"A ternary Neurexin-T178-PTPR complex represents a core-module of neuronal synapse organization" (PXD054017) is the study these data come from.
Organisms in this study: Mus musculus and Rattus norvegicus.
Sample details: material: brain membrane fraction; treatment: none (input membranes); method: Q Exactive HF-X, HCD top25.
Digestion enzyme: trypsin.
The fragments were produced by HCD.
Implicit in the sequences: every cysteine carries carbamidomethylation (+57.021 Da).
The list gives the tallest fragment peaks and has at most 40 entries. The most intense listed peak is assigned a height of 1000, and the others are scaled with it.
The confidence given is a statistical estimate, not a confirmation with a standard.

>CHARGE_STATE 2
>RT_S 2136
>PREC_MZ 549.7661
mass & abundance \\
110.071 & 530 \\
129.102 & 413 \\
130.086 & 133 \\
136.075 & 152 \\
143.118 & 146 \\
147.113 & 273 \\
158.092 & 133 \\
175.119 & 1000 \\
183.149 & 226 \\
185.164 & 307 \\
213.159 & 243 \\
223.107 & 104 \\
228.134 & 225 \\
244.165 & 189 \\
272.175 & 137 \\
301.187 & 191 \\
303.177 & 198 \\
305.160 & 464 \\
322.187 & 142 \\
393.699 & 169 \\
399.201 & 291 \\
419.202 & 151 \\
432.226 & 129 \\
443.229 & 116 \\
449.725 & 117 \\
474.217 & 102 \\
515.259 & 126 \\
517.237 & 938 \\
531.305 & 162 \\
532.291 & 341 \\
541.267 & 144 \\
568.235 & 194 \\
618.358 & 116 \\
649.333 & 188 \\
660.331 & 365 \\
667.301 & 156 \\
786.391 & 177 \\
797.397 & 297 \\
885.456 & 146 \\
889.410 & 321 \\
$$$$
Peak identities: 110.071 is imm H, 129.102 is y1-H2O, 130.086 is y1-NH3, 147.113 is y1, 244.165 is y2, 301.187 is y3, 399.201 is y7²⁺, 432.226 is y4, 449.725 is y8²⁺, 568.235 is b5, 660.331 is y6, 667.301 is b6, 797.397 is y7
ID: (fo)-ATTHEVMGPK
Conf.: likely, 70%
Alternatives: AT(fo)THEVMGPK, unlikely, 15%